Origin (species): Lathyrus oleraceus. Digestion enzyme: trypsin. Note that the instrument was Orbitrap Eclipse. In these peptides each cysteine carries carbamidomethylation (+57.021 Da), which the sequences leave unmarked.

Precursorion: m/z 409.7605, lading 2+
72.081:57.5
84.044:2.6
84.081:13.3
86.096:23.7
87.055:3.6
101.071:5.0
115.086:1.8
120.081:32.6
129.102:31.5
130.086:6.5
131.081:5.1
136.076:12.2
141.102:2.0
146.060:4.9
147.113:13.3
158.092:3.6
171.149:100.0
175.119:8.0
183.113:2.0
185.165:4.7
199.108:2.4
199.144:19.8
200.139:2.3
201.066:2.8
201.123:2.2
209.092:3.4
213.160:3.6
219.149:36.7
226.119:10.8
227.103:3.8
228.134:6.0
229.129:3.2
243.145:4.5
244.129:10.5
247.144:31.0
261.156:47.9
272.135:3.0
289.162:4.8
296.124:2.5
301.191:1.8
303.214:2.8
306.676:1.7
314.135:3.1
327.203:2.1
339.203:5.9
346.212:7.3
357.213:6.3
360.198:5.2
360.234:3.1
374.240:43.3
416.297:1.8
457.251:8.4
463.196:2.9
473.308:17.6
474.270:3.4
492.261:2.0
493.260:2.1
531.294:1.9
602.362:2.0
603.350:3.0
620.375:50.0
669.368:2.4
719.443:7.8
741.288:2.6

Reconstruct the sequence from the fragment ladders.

Neutral precursor mass: 817.506 Da, from m/z 409.7605 at charge 2+.

For the y series, read from the C-terminus and start from water plus a proton (19.018):
y1 147.113: +128.095 = K
y2 261.156: +114.043 = N
y3 374.240: +113.084 = L/I
y4 473.308: +99.068 = V
y5 620.375: +147.067 = F
y6 719.443: +99.068 = V
Step from the last y ion to MH+: 99.07 = V

b ladder, read from the N-terminal end, beginning with a proton (1.007):
b2 199.144: +198.137 = maybe V + V
b3 346.212: +147.068 = F

Answer: the peptide is VVFVLNK, with calculated mass 817.506 Da. The mass differences alone cannot distinguish L from I.

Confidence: 0.99
Fragment ions:
- 72.081: imm V
- 84.081: imm K-NH3
- 86.096: imm L/I
- 87.055: imm N
- 120.081: imm F
- 129.102: y1-H2O
- 130.086: y1-NH3
- 147.113: y1
- 171.149: a2
- 185.165: internal-VL-CO
- 199.144: b2
- 200.139: internal-LN-CO
- 213.160: internal-VL
- 219.149: internal-VF-CO
- 228.134: internal-LN
- 243.145: y2-H2O
- 244.129: y2-NH3
- 247.144: internal-VF
- 261.156: y2
- 327.203: internal-VLN
- 346.212: b3
- 357.213: y3-NH3
- 374.240: y3
- 473.308: y4
- 474.270: internal-FVLN
- 603.350: y5-NH3
- 620.375: y5
- 719.443: y6